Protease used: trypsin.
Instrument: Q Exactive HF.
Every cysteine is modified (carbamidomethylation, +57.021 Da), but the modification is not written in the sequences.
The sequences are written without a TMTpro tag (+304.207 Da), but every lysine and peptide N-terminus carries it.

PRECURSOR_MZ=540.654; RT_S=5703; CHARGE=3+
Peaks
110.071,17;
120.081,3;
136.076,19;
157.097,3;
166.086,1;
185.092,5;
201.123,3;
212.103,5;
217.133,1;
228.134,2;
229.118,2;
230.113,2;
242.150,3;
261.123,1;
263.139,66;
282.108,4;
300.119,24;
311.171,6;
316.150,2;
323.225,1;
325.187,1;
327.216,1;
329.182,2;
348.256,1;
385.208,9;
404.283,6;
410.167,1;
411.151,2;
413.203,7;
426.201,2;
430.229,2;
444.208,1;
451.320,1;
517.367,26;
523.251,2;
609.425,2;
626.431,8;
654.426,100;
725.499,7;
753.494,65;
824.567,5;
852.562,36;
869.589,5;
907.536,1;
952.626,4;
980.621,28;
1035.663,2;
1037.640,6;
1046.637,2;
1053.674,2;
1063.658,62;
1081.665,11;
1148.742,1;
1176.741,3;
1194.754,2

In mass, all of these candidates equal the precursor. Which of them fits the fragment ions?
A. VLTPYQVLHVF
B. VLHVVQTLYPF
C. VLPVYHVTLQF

Best fit: B
Matched b and y ions per candidate: 3 for A, 11 for B and 3 for C.

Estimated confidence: high
Marked peaks: 166.086 is y1 +F, 263.139 is y2 +P, 426.201 is y3 +Y, 404.283 is b1 +V, 517.367 is b2 +L, 654.426 is b3 +H, 753.494 is b4 +V, 852.562 is b5 +V, 980.621 is b6 +Q, 1081.665 is b7 +T, 1194.754 is b8 +L, 1063.658 is b7-H2O, 1176.741 is b8-H2O, 626.431 is a3, 725.499 is a4, 824.567 is a5, 952.626 is a6, 1053.674 is a7, 212.103 is internal QT-H2O, 228.134 is internal VQ, 230.113 is internal QT, 261.123 is internal YP, 311.171 is internal VQT-H2O, 329.182 is internal VQT, 110.071 is Imm-H, 120.081 is Imm-F, 136.076 is Imm-Y